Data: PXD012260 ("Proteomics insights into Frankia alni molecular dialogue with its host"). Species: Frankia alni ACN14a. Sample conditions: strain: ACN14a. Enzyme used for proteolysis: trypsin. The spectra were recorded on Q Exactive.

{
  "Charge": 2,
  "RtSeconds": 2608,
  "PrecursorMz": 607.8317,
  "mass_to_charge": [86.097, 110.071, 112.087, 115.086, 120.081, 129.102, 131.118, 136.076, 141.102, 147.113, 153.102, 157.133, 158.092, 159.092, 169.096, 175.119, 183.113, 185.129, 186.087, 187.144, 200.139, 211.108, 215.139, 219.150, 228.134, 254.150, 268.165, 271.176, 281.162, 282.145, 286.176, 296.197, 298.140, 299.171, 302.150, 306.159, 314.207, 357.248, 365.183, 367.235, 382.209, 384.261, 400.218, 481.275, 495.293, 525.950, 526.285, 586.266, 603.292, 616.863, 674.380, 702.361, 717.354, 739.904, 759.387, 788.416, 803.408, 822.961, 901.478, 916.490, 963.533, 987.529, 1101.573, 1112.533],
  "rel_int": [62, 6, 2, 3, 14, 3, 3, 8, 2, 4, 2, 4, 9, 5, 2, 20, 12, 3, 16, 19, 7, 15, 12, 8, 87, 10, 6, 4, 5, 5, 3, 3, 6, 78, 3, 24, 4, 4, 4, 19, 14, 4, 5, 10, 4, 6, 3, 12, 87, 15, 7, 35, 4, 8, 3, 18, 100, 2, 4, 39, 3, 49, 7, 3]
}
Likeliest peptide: INALTVPAEMR
Certainty: 0.99
Mods: none
Formula: C52H91N15O16S
Error: -0.0 ppm
Intensity explained: 78%
Organism: Frankia alni
Neutral mass: 1213.649 Da
Stretches of unproven order: P7-E9
Matched peaks: {"86.097": "L/I immonium", "112.087": "R-NH3 immonium", "141.102": "internal PA-CO", "157.133": "internal AL-CO", "158.092": "y(1)-NH3", "169.096": "internal PA", "175.119": "y(1)", "185.129": "internal AL", "186.087": "internal NA", "187.144": "internal LT-CO", "200.139": "a(2)", "211.108": "b(2)-NH3", "215.139": "internal LT", "228.134": "b(2)", "268.165": "internal VPA", "271.176": "a(3)", "281.162": "b(3)-H2O", "282.145": "b(3)-NH3", "286.176": "internal ALT", "296.197": "internal LTV-H2O", "298.140": "internal PAE", "299.171": "b(3)", "302.150": "y(5)++", "306.159": "y(2)", "314.207": "internal LTV", "400.218": "internal NALT", "495.293": "b(5)-H2O", "586.266": "y(5)-NH3", "603.292": "y(5)", "702.361": "y(6)", "803.408": "y(7)", "916.490": "y(8)", "987.529": "y(9)", "1101.573": "y(10)"}